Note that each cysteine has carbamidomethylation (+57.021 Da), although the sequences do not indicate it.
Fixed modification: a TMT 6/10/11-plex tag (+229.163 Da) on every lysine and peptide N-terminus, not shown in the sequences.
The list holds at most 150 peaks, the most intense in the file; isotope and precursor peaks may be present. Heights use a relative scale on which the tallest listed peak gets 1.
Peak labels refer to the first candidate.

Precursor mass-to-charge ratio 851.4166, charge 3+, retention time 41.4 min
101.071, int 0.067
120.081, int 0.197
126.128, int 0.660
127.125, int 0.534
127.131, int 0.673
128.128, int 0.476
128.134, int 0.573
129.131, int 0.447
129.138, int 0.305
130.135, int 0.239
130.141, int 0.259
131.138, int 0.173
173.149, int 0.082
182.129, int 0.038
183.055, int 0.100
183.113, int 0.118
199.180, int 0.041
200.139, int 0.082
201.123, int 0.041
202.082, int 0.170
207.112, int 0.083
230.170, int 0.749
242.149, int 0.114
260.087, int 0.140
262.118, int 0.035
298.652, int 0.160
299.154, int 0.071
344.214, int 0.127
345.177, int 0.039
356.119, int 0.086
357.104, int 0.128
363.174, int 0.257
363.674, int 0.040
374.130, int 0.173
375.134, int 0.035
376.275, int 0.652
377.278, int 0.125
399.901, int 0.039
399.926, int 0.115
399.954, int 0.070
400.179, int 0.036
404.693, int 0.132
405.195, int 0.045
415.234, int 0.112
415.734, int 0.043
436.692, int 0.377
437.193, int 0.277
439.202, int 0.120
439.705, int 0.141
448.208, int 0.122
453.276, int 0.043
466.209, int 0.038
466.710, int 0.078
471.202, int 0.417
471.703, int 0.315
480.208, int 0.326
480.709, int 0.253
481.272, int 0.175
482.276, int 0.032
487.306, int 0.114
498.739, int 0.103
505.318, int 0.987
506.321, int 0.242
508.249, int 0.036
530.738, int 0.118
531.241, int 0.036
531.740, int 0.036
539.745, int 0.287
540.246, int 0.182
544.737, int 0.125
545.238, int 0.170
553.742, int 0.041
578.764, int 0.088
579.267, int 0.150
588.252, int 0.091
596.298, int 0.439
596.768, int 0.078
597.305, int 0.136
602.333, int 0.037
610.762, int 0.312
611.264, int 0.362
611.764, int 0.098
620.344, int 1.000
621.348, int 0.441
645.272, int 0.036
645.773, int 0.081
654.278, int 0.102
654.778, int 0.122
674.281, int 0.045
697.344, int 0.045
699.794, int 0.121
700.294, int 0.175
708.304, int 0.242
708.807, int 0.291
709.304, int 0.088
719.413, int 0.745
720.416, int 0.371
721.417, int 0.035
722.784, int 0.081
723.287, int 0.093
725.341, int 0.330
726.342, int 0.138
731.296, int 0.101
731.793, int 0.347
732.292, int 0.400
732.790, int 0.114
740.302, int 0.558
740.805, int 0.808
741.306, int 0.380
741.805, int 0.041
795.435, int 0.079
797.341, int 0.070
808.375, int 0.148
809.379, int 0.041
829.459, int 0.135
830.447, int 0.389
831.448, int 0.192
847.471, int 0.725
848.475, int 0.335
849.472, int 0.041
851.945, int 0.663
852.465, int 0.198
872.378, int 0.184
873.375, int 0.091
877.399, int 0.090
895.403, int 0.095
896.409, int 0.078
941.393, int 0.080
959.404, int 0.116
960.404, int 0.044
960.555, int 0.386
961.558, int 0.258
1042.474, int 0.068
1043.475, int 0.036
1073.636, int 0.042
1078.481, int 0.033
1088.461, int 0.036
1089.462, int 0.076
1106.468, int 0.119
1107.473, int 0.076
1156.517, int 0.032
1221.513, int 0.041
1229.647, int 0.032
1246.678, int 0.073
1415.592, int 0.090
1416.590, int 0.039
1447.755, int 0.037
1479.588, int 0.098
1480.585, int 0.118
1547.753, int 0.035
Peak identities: 101.071 imm(Q) | 120.081 imm(F) | 126.128 reporter | 127.125 reporter | 127.131 reporter | 128.128 reporter | 128.134 reporter | 129.131 reporter | 129.138 reporter | 130.135 reporter | 130.141 reporter | 131.138 reporter | 202.082 internal NS | 230.170 tag ion | 242.149 internal IQ | 260.087 internal SGD | 262.118 internal FN | 298.652 b(3)++ | 299.154 b(3)++ iso1 | 344.214 b(1) | 363.174 b(4)++ | 363.674 b(4)++ iso1 | 374.130 internal NSGD | 375.134 internal NSGD iso1 | 376.275 y(1) | 377.278 y(1) iso1 | 415.234 y(5)-H2O++ | 415.734 y(5)-H2O++ iso1 | 436.692 b(5)++ | 437.193 b(5)++ iso1 | 453.276 a(2) | 471.202 b(6)-H2O++ | 471.703 b(6)-H2O++ iso1 | 480.208 b(6)++ | 480.709 b(6)++ iso1 | 481.272 b(2) | 482.276 b(2) iso1 | 487.306 y(2)-H2O | 505.318 y(2) | 506.321 y(2) iso1 | 544.737 b(7)-H2O++ | 553.742 b(7)++ | 579.267 b(3)-NH3 | 596.298 b(3) | 597.305 b(3) iso1 | 602.333 y(3)-H2O | 610.762 b(8)++ | 611.264 b(8)++ iso1 | 611.764 b(8)++ iso2 | 620.344 y(3) | 621.348 y(3) iso1 | 645.272 b(9)-H2O++ | 654.278 b(9)++ | 654.778 b(9)++ iso1 | 674.281 b(10)-NH3++ | 697.344 a(4) | 719.413 y(4) | 720.416 y(4) iso1 | 721.417 y(4) iso2 | 725.341 b(4) | 726.342 b(4) iso1 | 731.296 b(11)-H2O++ | 731.793 b(11)-NH3++ | 732.292 b(11)-NH3++ iso1 | 732.790 b(11)-NH3++ iso2 | 740.302 b(11)++ | 740.805 b(11)++ iso1 | 741.306 b(11)++ iso2 | 741.805 b(11)++ iso3 | 808.375 b(5)-CH4SO | 809.379 b(5)-CH4SO iso1 | 829.459 y(5)-H2O | 830.447 y(5)-NH3 | 831.448 y(5)-NH3 iso1 | 847.471 y(5) | 848.475 y(5) iso1 | 849.472 y(5) iso2 | 872.378 b(5) | 873.375 b(5) iso1 | 941.393 b(6)-H2O | 959.404 b(6) | 960.404 b(6) iso1 | 960.555 y(6) | 961.558 y(6) iso1 | 1042.474 b(7)-CH4SO | 1043.475 b(7)-CH4SO iso1 | 1073.636 y(7) | 1078.481 a(7) | 1088.461 b(7)-H2O | 1106.468 b(7) | 1107.473 b(7) iso1 | 1156.517 b(8)-CH4SO | 1415.592 b(11)-CH4SO | 1416.590 b(11)-CH4SO iso1 | 1479.588 b(11) | 1480.585 b(11) iso1
Proposed sequence: NHDEM[+15.9949]SFNSGDIIQVDEK
How sure: 99%
Other candidates: nothing close
Mods: oxidation on M5; Monoisotopic mass: 2551.2266 Da; Share of listed intensity explained: 80%; Backbone bonds with an ion: 16 of 17; Measured neutral mass: 2551.228 Da; Stretches of unproven order: G10-D11

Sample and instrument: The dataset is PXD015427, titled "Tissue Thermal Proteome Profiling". organism=Rattus norvegicus. The digest was prepared with trypsin. For these measurements the instrument was Q Exactive and fragmentation was done by HCD.